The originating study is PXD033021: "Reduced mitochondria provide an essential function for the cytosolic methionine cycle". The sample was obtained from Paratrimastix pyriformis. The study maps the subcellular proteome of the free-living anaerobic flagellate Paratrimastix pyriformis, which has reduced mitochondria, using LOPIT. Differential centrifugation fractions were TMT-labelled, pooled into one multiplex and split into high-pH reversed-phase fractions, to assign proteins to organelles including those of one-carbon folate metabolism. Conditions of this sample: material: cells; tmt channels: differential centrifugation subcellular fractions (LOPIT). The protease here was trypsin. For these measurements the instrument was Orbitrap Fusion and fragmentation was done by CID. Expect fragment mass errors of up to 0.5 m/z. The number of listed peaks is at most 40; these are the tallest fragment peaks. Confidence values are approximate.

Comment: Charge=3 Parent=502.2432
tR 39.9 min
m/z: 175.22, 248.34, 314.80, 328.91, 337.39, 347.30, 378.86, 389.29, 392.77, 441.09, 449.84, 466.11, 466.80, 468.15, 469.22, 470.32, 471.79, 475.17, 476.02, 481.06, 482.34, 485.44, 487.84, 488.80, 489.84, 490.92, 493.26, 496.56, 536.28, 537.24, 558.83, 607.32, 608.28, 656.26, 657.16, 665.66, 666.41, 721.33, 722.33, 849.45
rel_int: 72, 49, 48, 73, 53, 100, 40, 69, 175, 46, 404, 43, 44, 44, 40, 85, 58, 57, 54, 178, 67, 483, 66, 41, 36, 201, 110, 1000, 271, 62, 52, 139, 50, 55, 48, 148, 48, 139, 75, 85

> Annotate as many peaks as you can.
{"175.22": "y1", "328.91": "b3(2+)", "389.29": "y3", "392.77": "b4(2+)", "449.84": "b5(2+)", "485.44": "b6(2+)", "496.56": "prec-18(3+)", "536.28": "y4", "537.24": "y4 isotope", "558.83": "b7(2+)", "607.32": "y5", "656.26": "b3", "665.66": "b9(2+)", "721.33": "y6", "722.33": "y6 isotope", "849.45": "y7"}

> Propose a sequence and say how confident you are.
* (tmt)-EHC(cam)QNAFVDR - high, 99%

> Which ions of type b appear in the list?
b3, b4, b5, b6, b7 and b9.